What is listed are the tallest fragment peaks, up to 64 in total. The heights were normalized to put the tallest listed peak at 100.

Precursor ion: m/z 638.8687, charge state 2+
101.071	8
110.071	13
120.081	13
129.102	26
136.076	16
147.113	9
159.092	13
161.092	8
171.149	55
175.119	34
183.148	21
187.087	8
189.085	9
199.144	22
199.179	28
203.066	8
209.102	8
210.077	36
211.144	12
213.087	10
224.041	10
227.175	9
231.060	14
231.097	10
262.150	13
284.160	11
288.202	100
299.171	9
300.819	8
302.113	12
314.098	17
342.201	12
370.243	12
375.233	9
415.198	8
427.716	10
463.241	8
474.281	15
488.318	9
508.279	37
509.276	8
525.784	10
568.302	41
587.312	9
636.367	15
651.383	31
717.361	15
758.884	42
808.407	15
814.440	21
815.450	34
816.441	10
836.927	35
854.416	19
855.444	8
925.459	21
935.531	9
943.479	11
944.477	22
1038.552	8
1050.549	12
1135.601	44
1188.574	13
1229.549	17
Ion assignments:
508.279 y4+
199.179 a2+
129.102 y1-H2O+
136.076 immonium Y
636.367 y5+
159.092 immonium W
342.201 b3+
1050.549 y8+
525.784 y8++
147.113 y1+
227.175 b2+
375.233 y6++
935.531 y7+
Call: ILDWIKPYTK
Certainty: secure, 99%
Monoisotopic mass: 1275.7227 Da | Error: +0.1 ppm | Intensity explained: 18%

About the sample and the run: Digest: trypsin. Which instrument? Q Exactive HF.